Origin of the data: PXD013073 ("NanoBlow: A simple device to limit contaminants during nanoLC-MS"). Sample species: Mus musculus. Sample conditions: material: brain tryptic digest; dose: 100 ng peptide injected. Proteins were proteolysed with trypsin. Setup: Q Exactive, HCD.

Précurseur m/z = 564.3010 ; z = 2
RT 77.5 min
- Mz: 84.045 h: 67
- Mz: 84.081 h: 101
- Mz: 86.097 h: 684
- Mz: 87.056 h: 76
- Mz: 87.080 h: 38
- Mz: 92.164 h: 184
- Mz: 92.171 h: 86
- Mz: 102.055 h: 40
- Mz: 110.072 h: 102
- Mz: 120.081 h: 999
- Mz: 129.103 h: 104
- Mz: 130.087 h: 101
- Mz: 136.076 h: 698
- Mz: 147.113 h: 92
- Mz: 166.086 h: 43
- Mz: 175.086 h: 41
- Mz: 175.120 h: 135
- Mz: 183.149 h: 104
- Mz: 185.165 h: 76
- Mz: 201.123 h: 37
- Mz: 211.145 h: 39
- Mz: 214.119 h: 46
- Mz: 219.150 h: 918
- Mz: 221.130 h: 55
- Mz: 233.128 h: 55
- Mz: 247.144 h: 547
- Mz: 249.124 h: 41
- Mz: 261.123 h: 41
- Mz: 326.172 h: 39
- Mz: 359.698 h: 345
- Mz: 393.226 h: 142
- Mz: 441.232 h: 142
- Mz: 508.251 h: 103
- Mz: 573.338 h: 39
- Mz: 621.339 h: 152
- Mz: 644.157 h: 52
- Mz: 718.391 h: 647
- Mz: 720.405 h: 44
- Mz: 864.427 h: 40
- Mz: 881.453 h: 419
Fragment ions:
86.10 → immonium L/I
120.08 → immonium F
136.08 → immonium Y
175.12 → y1
183.15 → int(PL-CO)
211.15 → int(PL)
219.15 → a2
233.13 → int(YP-CO)
247.14 → b2
261.12 → int(YP)
326.17 → int(PLD)
359.70 → y6++
393.23 → y3
441.23 → y7++
508.25 → y4
621.34 → y5
718.39 → y6
864.43 → b7-H2O
881.45 → y7
Ranked matches:
* FVYPLDFAR (99%)
Modified residues: none | Molecular formula: C56H78N12O13 | Calculated monoisotopic mass: 1126.5811 Da | Error: +5.6 ppm | Matched intensity: 81% | Cleavages seen: 6 of 8 | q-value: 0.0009 | Specificity: one end was not made by the enzyme | Order not shown by the fragments: F1-V2, F7-A8